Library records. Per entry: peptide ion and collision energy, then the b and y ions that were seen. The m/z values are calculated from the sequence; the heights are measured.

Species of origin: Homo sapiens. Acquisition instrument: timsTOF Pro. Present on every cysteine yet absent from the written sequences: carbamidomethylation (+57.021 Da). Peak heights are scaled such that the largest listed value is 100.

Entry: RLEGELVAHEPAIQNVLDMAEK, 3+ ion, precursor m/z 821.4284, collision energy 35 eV
399.23	32	b_7++
434.75	42	b_8++
478.23	28	y_4
503.28	50	b_9++
567.80	37	b_10++
616.33	36	b_11++
651.84	53	b_12++
664.85	46	y_12++
698.38	50	b_6
706.34	22	y_6
797.45	10	b_7
805.41	100	y_7
868.49	45	b_8
919.46	36	y_8
935.51	35	b_17++
939.49	32	y_17++
993.03	33	b_18++
1047.51	39	y_9
1094.06	26	b_20++
1134.59	16	b_10
1231.64	34	b_11
1328.69	24	y_12
1457.73	35	y_13

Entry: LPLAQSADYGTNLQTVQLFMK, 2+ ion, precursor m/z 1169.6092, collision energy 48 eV
425.22	100	y_3
523.32	72	b_5
610.36	68	b_6
796.42	62	b_8
994.54	78	y_8
1107.62	25	y_9
1221.67	61	y_10

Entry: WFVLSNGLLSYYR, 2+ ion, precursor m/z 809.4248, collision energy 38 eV
588.28	100	y_4
701.36	60	y_5
871.47	80	y_7
1072.54	20	y_9
1117.60	78	b_10
1185.63	52	y_10
1284.69	9	y_11

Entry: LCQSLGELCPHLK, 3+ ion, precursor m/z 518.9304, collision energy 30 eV
274.12	70	b_2
397.26	87	y_3
489.21	85	b_4
494.31	100	y_4
602.30	75	b_5
654.34	86	y_5
767.42	93	y_6
896.47	85	y_7
953.49	79	y_8

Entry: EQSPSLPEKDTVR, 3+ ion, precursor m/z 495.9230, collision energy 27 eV
375.24	100	y_3
422.73	85	y_7++
479.27	58	y_8++
490.26	30	y_4
522.79	70	y_9++
571.31	82	y_10++
614.83	53	y_11++
618.36	49	y_5
747.40	38	y_6
844.45	93	y_7
957.54	80	y_8
1044.57	41	y_9

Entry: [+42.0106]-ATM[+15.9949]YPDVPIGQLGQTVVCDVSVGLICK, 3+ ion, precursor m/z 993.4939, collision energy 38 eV
307.14	100	y_2
420.23	49	y_3
533.31	51	y_4
590.33	73	y_5
689.40	46	y_6
725.38	33	y_13++
776.43	23	y_7
874.46	82	y_16++
875.50	45	y_8
990.53	60	y_9
1072.07	60	y_20++
1150.56	55	y_10
1249.63	93	y_11
1348.70	62	y_12